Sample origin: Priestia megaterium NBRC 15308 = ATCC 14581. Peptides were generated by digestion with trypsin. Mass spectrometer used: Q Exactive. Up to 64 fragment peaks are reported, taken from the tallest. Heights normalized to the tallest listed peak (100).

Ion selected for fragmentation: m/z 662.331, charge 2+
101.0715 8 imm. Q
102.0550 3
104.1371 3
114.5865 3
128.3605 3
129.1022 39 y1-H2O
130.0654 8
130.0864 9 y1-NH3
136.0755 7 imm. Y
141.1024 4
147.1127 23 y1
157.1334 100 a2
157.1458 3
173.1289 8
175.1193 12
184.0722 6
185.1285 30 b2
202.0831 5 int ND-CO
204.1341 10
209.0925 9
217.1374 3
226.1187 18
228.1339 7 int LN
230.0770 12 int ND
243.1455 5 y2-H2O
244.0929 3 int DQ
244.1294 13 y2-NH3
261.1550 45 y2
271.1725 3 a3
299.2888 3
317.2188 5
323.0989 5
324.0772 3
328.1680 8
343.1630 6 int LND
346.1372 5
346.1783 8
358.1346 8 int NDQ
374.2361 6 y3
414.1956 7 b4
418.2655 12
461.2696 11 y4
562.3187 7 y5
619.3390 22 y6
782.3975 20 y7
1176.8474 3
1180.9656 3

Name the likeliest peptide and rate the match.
{"ALNDQYGTSINK": "99%"}